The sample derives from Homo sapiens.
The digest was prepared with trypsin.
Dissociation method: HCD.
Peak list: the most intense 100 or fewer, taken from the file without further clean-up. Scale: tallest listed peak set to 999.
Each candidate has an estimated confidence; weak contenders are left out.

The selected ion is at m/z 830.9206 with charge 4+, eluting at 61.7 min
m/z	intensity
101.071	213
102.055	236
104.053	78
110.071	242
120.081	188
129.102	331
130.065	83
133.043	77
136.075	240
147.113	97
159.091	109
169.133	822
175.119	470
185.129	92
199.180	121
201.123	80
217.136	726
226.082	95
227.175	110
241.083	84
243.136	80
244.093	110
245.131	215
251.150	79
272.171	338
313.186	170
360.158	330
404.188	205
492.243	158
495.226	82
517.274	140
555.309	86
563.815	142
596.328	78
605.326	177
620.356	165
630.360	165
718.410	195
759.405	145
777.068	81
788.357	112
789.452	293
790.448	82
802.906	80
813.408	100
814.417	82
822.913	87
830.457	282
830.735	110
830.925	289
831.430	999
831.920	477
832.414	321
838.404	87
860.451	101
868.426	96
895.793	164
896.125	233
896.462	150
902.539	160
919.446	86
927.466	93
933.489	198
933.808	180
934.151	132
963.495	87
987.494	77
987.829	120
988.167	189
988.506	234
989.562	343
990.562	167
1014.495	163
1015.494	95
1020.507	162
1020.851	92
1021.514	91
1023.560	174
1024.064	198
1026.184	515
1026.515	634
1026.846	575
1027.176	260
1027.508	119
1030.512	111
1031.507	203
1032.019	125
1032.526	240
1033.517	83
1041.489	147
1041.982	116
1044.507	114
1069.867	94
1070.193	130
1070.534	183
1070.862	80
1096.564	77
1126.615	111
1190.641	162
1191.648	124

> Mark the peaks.
175.119 y1 +R, 492.243 y4 +TTD, 605.326 y5 +L, 718.410 y6 +L, 789.452 y7 +A, 902.539 y8 +L, 989.562 y9 +S, 1126.615 y10 +H, 563.815 y10++, 620.356 y11++ +I, 963.495 y17++, 895.793 y23+++, 933.489 y24+++ +I, 1026.184 y26+++ +DY, 1069.867 y27+++ +M, 245.131 b2 +LM, 360.158 b3 +D, 919.446 b15++, 1041.489 b17++ +ED, 868.426 b22+++, 555.309 y10-NH3++, 217.136 a2, 830.925 p++++, 102.055 immonium E, 104.053 immonium M, 110.071 immonium H, 136.075 immonium Y, 896.125 y23+++ iso1, 896.462 y23+++ iso2, 990.562 y9 iso1, 1026.515 y26+++ iso1, 1026.846 y26+++ iso2, 1027.176 y26+++ iso3, 1041.982 b17++ iso1, 1070.193 y27+++ iso1, 1070.534 y27+++ iso2, 1070.862 y27+++ iso3

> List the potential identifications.
LMDYIDELHKHANEKEDIHSLALLTTDR, probability 99%

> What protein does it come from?
Leucine-rich repeat and coiled-coil domain-containing protein 1 (LRRCC1, Q9C099), residues 447 to 474.

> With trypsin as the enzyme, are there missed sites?
Yes, 2; the enzyme did not cut after K10 and K15.